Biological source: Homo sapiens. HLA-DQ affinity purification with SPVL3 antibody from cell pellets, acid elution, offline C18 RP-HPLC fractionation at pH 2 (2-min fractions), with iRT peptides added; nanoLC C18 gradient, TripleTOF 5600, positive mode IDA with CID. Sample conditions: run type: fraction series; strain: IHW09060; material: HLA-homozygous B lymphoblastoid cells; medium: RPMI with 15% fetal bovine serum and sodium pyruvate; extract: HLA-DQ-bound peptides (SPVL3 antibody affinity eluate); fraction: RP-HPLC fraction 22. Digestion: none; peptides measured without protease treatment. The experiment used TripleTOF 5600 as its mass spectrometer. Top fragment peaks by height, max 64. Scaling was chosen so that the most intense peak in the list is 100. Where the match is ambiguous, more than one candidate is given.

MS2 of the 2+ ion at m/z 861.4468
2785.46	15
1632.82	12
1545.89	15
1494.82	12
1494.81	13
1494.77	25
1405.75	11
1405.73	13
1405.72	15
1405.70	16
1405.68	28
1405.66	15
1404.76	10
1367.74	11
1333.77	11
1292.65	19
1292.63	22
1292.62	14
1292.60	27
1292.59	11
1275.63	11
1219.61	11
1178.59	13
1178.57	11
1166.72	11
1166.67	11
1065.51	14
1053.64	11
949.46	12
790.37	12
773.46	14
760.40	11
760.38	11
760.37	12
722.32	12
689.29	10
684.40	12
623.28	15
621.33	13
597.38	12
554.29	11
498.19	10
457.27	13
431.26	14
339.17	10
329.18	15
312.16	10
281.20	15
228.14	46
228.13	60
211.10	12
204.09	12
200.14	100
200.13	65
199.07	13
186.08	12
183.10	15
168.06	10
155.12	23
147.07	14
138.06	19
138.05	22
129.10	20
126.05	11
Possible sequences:
1. NITSSTCELSKQLNIA (very strong, 99%)
Backbone bonds with an ion: 8 of 15
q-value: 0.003
Protein: C-C chemokine receptor type 7 (CCR7, P32248)
Residues: 292-307
Measured neutral mass: 1720.879 Da
Stretches of unproven order: N1-I2, T6-L9, S10-Q12
Identified fragments:
200.14  a2
211.10  b2-17
228.14  b2
312.16  b3-17
329.18  b3
457.27  int LSKQ
689.29  b7-18
760.38  b14(2+)
773.46  y7
949.46  b9
1219.61  y11
1275.63  b12-17
1292.62  b12
1405.70  b13
1494.77  y14
1632.82  b15